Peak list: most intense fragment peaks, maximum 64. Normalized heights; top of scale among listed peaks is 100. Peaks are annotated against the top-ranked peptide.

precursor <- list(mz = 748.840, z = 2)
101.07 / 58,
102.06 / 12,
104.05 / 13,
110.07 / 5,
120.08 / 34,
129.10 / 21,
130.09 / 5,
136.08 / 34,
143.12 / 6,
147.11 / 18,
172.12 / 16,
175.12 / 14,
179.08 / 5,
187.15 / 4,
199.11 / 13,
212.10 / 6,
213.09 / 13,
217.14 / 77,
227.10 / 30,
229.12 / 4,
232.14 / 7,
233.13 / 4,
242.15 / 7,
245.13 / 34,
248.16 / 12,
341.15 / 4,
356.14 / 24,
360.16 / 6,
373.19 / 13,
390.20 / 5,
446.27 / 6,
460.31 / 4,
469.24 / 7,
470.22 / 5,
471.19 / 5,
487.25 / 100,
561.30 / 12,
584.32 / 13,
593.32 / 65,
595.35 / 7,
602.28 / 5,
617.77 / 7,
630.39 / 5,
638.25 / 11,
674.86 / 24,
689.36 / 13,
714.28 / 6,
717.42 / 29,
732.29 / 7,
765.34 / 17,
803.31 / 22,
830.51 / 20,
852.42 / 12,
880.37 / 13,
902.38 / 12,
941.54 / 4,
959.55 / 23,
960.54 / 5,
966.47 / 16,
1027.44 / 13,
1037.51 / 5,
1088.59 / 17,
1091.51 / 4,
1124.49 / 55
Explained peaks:
147.11: y1
390.20: y3
487.25: y4
602.28: y5
765.34: y6
880.37: y7
1027.44: y8
1124.49: y9
245.13: b2
373.19: b3
129.10: y1-H2O
130.09: y1-NH3
469.24: y4-H2O
470.22: y4-NH3
617.77: y10-H2O²⁺
217.14: a2
212.10: int PN
213.09: int DP
242.15: int LQ
341.15: int PNE
360.16: int PFD
638.25: int PFDYD
101.07: Q immonium
102.06: E immonium
104.05: M immonium
120.08: F immonium
136.08: Y immonium
ID: MLQPFDYDPNEK (99%)
Theoretical neutral mass: 1495.6653 Da; Measured neutral mass: 1495.665 Da; Order not shown by the fragments: M1-L2, N10-E11

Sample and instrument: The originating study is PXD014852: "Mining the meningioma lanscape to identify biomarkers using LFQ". Organism: Homo sapiens. Sample conditions: material: brain tumor tissue; clinical group: meningioma. Enzymatic digestion was performed using trypsin. Instrument: Q Exactive; fragmentation: HCD.